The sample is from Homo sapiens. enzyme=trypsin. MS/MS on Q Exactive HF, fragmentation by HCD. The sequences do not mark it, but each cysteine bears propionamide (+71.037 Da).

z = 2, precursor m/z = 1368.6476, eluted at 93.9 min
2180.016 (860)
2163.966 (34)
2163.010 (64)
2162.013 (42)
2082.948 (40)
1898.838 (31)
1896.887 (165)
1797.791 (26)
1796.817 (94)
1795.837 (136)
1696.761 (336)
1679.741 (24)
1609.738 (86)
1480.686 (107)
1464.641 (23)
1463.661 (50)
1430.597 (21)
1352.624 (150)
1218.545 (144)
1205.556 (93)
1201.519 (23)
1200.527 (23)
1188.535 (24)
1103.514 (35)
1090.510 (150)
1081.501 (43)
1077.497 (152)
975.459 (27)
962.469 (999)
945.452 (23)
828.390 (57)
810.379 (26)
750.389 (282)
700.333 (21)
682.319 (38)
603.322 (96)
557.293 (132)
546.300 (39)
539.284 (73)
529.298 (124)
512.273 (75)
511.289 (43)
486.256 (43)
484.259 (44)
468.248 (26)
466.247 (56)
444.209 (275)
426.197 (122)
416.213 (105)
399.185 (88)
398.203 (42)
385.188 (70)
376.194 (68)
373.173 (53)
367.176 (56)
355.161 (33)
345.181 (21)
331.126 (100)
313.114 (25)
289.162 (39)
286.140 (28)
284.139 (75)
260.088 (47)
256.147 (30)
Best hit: ASGDLIPWTVSEQFQDPDFGGLSGGR [very high, 99%]
Theoretical neutral mass: 2735.2827 Da | Error: -0.8 ppm | Intensity explained: 84% | Backbone bonds with an ion: 18 of 25 | Source protein: RNA cytidine acetyltransferase (NAT10, Q9H0A0) | Position in protein: 600-625 | Neutral mass: 2735.281 Da
Assignments:
ion	m/z
internal PW-CO	256.15
internal SGD	260.09
internal PW	284.14
internal GDL	286.14
y3+	289.16
b4-H2O+	313.11
b4+	331.13
internal PWT-H2O	367.18
internal SGDL	373.17
y4+	376.19
internal PWT	385.19
a5+	416.21
b5-H2O+	426.20
b5+	444.21
internal PWTV	484.26
a6+	529.30
b6-H2O+	539.28
y6+	546.30
b6+	557.29
y7+	603.32
internal PWTVSE	700.33
y8+	750.39
y10-NH3+	945.45
y10+	962.47
y11+	1077.50
y20-H2O++	1081.50
y20++	1090.51
y12-NH3+	1188.54
y12+	1205.56
y13+	1352.62
y14-NH3+	1463.66
y14+	1480.69
y15+	1609.74
y16-NH3+	1679.74
y16+	1696.76
y17+	1795.84
y18+	1896.89
y19+	2082.95
y20-H2O+	2162.01
y20-H2O+ M+1	2163.01
y20+	2180.02